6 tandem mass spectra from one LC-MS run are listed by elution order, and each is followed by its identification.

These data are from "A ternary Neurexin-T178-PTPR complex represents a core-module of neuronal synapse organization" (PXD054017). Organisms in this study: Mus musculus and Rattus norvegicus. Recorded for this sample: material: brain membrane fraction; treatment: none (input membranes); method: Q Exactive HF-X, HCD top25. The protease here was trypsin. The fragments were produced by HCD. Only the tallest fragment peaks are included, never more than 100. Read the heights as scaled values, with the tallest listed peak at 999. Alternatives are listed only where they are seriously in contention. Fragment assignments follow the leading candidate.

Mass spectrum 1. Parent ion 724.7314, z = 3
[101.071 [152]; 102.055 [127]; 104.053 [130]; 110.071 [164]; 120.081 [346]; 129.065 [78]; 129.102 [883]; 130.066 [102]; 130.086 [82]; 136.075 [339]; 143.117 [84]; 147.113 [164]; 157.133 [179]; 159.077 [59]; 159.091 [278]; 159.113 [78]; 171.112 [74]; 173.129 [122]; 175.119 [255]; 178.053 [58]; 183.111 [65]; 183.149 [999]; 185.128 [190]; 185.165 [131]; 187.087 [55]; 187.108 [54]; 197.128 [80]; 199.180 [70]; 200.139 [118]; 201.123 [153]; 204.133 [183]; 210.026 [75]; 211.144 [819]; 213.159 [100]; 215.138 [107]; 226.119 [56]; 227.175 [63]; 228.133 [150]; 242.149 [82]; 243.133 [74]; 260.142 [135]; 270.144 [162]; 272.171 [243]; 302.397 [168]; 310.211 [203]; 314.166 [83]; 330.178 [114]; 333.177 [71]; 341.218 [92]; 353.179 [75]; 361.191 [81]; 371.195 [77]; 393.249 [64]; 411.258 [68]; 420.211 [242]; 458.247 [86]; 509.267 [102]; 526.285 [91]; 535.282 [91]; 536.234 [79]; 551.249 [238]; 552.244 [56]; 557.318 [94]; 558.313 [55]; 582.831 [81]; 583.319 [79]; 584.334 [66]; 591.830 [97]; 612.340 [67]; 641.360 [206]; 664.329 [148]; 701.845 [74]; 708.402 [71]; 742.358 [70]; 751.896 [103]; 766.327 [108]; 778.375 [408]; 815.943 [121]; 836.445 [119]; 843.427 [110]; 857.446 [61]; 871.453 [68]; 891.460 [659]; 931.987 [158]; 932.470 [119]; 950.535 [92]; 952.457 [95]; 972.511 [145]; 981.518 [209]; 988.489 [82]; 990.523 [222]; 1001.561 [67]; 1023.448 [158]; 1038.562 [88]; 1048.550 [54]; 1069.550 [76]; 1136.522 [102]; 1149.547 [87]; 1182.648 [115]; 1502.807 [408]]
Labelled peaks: 102.055: Imm-E | 104.053: Imm-M | 129.102: y1-18 | 130.086: y1-17 | 147.113: y1 | 159.077: GT internal | 173.129: VT-28 internal | 183.111: VT-18 internal | 183.149: a2 | 185.165: LV-28 internal | 187.108: y2-17 | 197.128: TL-18 internal | 200.139: IN-28 internal | 201.123: VT internal | 204.133: y2 | 211.144: b2 | 213.159: LV internal | 215.138: TL internal | 228.133: IN internal | 260.142: MK internal | 310.211: b3 | 333.177: y3 | 341.218: INI internal | 361.191: TMK internal | 393.249: b4-18 | 411.258: b4 | 420.211: y4 | 458.247: TMKP internal | 526.285: b11-18^2 | 535.282: b11^2 | 551.249: y5 | 552.244: y5 13C | 582.831: b12-18^2 | 583.319: b12-17^2 | 591.830: b12^2 | 641.360: b13^2 | 664.329: y6 | 751.896: y15^2 | 778.375: y7 | 815.943: y16^2 | 891.460: y8 | 931.987: y18^2 | 972.511: y9-18 | 981.518: y19^2 | 990.523: y9 | 1069.550: b11 | 1182.648: b12 | 1502.807: y15
First choice: PLVTMKPGSGTLVINIMSEGK
Confidence: 0.99
Alternatives: -
Chemical formula: C95H166N24O29S2; Explained intensity: 61%; Precursor neutral mass: 2171.172 Da; Stretches of unproven order: P1-L2, P7-T11

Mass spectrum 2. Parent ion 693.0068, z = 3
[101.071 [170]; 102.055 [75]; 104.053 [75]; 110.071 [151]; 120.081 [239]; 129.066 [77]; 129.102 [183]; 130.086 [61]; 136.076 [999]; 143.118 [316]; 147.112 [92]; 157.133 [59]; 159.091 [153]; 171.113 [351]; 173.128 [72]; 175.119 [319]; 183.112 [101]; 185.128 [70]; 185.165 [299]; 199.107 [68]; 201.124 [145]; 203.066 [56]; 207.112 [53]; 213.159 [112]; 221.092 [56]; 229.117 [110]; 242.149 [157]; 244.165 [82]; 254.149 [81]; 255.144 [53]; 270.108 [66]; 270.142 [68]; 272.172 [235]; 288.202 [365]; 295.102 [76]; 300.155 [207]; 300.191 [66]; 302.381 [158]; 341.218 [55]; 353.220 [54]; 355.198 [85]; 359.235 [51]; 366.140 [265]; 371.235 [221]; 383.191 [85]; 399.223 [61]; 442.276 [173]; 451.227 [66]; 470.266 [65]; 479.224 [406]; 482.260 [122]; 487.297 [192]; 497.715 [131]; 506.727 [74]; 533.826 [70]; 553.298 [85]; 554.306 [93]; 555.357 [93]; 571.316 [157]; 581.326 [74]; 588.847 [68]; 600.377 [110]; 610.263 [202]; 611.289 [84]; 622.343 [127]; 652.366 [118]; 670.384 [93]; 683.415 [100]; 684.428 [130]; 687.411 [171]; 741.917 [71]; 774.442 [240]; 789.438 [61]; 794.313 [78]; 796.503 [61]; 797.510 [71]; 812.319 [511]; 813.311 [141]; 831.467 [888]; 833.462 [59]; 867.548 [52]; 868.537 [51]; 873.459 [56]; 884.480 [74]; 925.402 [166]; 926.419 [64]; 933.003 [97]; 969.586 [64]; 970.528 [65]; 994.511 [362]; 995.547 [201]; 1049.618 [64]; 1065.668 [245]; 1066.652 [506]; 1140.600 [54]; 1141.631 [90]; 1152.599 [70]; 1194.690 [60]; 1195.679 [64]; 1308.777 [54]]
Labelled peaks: 101.071: Imm-Q | 102.055: Imm-E | 104.053: Imm-M | 110.071: Imm-H | 136.076: Imm-Y | 157.133: AL-28 internal | 173.128: LS-28 internal | 175.119: y1 | 183.112: LS-18 internal | 185.128: AL internal | 201.124: LS internal | 203.066: SD internal | 221.092: YG internal | 229.117: DL internal | 242.149: IQ internal | 288.202: y2 | 295.102: b2 | 359.235: y3 | 366.140: b3 | 451.227: a4 | 470.266: y4-17 | 479.224: b4 | 487.297: y4 | 497.715: b9-18^2 | 506.727: b9^2 | 600.377: y5 | 610.263: b5 | 670.384: y6-17 | 687.411: y6 | 774.442: y7 | 794.313: b7-18 | 812.319: b7 | 813.311: b7 13C | 831.467: y8 | 925.402: b8 | 926.419: b8 13C | 994.511: y9 | 1152.599: y11
First choice: (+27.99)-HEALMSDLSAYGSSIQALR
Confidence: 0.85
Alternatives: anything else - 0.15
Chemical formula: C88H141N25O31S; Explained intensity: 51%; Precursor neutral mass: 2075.999 Da; Stretches of unproven order: H1-E2, S6-D7

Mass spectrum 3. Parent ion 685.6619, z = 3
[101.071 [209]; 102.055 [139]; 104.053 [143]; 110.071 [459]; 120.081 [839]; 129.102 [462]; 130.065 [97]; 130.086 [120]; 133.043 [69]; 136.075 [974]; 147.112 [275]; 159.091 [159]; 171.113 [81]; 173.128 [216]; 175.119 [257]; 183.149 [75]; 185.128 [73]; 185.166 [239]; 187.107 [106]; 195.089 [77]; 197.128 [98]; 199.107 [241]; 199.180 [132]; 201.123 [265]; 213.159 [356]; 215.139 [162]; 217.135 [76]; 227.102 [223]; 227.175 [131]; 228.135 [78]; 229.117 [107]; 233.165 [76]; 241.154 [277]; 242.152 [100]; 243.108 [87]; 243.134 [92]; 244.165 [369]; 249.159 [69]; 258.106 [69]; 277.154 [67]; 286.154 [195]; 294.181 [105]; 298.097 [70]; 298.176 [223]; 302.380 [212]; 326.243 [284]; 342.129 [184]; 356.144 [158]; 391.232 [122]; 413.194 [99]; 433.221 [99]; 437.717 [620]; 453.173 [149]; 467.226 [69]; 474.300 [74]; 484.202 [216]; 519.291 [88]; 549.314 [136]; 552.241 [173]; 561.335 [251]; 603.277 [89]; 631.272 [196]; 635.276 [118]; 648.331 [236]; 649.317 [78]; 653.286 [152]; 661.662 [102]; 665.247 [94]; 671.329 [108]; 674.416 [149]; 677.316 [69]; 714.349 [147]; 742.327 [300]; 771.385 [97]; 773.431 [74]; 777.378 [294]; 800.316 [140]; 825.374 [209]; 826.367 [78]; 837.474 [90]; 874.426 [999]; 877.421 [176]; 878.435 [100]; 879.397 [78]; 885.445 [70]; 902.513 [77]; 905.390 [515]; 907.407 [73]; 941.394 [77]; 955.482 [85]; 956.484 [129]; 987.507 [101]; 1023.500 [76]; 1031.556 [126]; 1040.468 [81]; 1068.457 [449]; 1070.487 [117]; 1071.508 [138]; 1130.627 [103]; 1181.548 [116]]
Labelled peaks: 101.071: Imm-Q | 102.055: Imm-E | 110.071: Imm-H | 120.081: Imm-F | 129.102: y1-18 | 130.086: y1-17 | 133.043: Imm-C(cam) | 136.075: Imm-Y | 147.112: y1 | 171.113: LG internal | 199.107: PE-28 internal | 213.159: a2 | 227.102: PE internal | 241.154: b2 | 244.165: y2 | 249.159: YL-28 internal | 258.106: EQ internal | 277.154: YL internal | 298.097: C(+57.02)H internal | 298.176: b3 | 356.144: PEE internal | 391.232: y3 | 437.717: y7^2 | 484.202: PEEQ internal | 519.291: y4 | 631.272: PEEQF internal | 648.331: y5 | 742.327: b6 | 777.378: y6 | 874.426: y7 | 879.397: y13^2 | 905.390: b7 | 987.507: y8 | 1040.468: a8 | 1068.457: b8 | 1181.548: b9
First choice: (+27.99)-VLGFC(+57.02)HYYLPEEQFPK
Confidence: 0.85
Alternatives: anything else - 0.15
Chemical formula: C98H135N21O26S; Explained intensity: 56%; Precursor neutral mass: 2053.964 Da; Stretches of unproven order: V1-L2, F4-H6

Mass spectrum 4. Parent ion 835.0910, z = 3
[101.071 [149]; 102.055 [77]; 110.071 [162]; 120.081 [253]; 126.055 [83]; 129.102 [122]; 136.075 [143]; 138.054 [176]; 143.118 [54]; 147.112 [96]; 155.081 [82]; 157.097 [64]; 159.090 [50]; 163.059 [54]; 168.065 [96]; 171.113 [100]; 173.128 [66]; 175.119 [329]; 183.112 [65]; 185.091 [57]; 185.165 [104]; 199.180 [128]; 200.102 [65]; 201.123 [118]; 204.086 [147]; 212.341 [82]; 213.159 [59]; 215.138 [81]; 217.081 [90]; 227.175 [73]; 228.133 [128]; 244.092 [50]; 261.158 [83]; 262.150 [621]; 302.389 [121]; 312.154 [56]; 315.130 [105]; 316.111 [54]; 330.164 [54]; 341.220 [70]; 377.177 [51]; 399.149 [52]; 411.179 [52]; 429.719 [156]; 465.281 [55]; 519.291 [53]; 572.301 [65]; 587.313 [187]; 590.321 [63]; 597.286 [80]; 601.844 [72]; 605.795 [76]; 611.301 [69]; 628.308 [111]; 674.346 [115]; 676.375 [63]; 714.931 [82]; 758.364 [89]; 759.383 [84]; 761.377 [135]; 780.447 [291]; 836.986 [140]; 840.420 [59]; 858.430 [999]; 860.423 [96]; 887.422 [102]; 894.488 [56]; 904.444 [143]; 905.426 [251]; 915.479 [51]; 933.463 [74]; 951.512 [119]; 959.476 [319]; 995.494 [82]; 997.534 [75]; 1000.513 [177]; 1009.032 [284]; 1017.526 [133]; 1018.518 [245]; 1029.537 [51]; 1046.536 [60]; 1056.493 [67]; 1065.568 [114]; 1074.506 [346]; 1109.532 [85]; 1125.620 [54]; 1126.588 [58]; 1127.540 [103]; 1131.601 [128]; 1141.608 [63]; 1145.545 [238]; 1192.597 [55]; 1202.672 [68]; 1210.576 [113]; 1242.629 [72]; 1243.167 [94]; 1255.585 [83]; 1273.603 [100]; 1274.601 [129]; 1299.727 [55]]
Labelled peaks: 101.071: Imm-Q | 102.055: Imm-E | 120.081: Imm-F | 143.118: a2 | 157.097: PS-28 internal | 171.113: b2 | 173.128: SL-28 internal | 175.119: y1 | 183.112: SL-18 internal | 185.091: PS internal | 185.165: LV-28 internal | 199.180: IL-28 internal | 200.102: QA internal | 201.123: SL internal | 213.159: LV internal | 217.081: ES internal | 227.175: IL internal | 228.133: VQ internal | 261.158: FI internal | 312.154: ESL-18 internal | 315.130: QAD internal | 316.111: GQ(+0.98)E internal | 330.164: ESL internal | 341.220: LVQ internal | 429.719: y8^2 | 587.313: y5 | 611.301: b6-18 | 674.346: y6 | 758.364: b7 | 761.377: y7 | 840.420: y8-18 | 858.430: y8 | 887.422: b8-18 | 905.426: b8 | 959.476: y9 | 1018.518: b9 | 1056.493: y10-18 | 1074.506: y10 | 1127.540: y11-18 | 1131.601: b10 | 1145.545: y11 | 1255.585: y12-18 | 1273.603: y12 | 1274.601: y12 13C
First choice: IGQ(+0.98)ESLEFILVQADTPSSPSIDR
Confidence: 0.90
Alternatives: -
Chemical formula: C109H175N27O40; Explained intensity: 52%; Precursor neutral mass: 2502.251 Da; Stretches of unproven order: I1-G2, Q3-E7, P19-D22

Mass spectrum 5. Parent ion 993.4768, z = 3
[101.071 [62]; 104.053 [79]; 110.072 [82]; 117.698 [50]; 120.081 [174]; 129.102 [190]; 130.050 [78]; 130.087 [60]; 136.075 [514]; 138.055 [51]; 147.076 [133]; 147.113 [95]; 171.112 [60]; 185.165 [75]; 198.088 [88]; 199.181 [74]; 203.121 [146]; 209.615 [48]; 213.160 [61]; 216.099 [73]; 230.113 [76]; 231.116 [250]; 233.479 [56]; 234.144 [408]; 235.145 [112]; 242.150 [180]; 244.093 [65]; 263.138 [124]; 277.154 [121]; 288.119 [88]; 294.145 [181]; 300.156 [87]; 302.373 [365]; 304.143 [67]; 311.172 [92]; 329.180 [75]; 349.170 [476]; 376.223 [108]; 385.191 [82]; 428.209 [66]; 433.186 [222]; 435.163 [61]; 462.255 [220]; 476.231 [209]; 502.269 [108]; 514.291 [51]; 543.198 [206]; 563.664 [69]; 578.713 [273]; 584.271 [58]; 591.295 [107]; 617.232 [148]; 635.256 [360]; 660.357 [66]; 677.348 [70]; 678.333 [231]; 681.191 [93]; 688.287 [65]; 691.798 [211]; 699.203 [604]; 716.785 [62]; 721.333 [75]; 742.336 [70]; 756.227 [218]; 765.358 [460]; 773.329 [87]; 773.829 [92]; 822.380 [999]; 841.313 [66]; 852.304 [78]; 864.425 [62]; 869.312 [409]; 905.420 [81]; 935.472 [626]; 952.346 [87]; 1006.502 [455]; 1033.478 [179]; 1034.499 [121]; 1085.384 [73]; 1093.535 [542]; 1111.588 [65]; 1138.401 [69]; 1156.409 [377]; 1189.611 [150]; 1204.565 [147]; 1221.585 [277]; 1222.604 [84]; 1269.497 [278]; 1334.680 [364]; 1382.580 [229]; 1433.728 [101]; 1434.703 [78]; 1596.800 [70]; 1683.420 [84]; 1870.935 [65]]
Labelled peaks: 101.071: Imm-Q | 104.053: Imm-M | 129.102: y1-18 | 130.087: y1-17 | 136.075: Imm-Y | 147.113: y1 | 171.112: GL internal | 185.165: VI-28 internal | 198.088: QS-18 internal | 213.160: VI internal | 216.099: QS internal | 234.144: y2 | 235.145: YV-28 internal | 242.150: IQ internal | 263.138: YV internal | 277.154: LY internal | 288.119: TDA internal | 300.156: DAL internal | 304.143: b2 | 311.172: IQS-18 internal | 329.180: IQS internal | 349.170: y3 | 376.223: LYV internal | 433.186: b3 | 435.163: b7^2 | 462.255: y4 | 543.198: b9^2 | 578.713: b10^2 | 591.295: y5 | 635.256: b11^2 | 678.333: y6 | 681.191: b5-18 | 691.798: b12^2 | 699.203: b5 | 756.227: b6 | 765.358: y7 | 773.329: b13^2 | 773.829: b13^2 13C | 822.380: y8 | 841.313: a7 | 869.312: b7 | 935.472: y9 | 952.346: b8-18 | 1006.502: y10 | 1085.384: b9 | 1093.535: y11 | 1138.401: b10-18 | 1156.409: b10 | 1189.611: y23-17^2 | 1204.565: y12-17 | 1221.585: y12 | 1222.604: y12 13C | 1269.497: b11 | 1334.680: y13 | 1382.580: b12 | 1433.728: y14 | 1596.800: y15
First choice: M(+15.99)REC(+47.98)DGLTDALLYVIQSALGSSEIDSK
Confidence: 0.85
Alternatives: anything else - 0.15
Chemical formula: C123H204N32O49S2; Explained intensity: 76%; Precursor neutral mass: 2977.409 Da; Stretches of unproven order: M1-R2, C4-D5, T8-D9

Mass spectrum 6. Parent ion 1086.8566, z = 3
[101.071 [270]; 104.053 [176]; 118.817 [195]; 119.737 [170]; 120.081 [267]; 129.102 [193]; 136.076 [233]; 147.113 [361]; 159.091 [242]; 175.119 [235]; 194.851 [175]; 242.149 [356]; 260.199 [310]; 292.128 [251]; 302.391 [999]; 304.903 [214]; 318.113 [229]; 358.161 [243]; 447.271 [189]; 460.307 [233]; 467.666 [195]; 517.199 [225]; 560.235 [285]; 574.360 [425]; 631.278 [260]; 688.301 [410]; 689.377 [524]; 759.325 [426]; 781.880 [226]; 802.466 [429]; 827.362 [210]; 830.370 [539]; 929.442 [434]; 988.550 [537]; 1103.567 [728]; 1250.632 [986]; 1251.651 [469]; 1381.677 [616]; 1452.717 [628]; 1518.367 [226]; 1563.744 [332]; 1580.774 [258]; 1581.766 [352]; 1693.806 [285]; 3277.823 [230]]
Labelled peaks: 101.071: Imm-Q | 104.053: Imm-M | 120.081: Imm-F | 129.102: y1-18 | 136.076: Imm-Y | 147.113: y1 | 159.091: Imm-W | 242.149: LQ internal | 260.199: y2 | 292.128: QY internal | 318.113: DAM internal | 358.161: b3 | 460.307: y4 | 560.235: b5 | 574.360: y5 | 688.301: b6 | 689.377: y6 | 759.325: b7 | 781.880: y13-18^2 | 802.466: y7 | 830.370: b8 | 929.442: b9 | 988.550: y8 | 1103.567: y9 | 1250.632: y10 | 1251.651: y10 13C | 1381.677: y11 | 1452.717: y12 | 1563.744: y13-17 | 1580.774: y13 | 1581.766: y13 13C
First choice: LEDAMQAAVQYQDTLQAMFDWLDNTVIK at M+1
Confidence: 0.98
Alternatives: -
Chemical formula: C144H221N35O47S2; Explained intensity: 76%; Protein's organism: Mus musculus; Precursor neutral mass: 3257.548 Da (M+1 peak); Stretches of unproven order: L1-D3, A4-M5, Q10-L15, T25-V26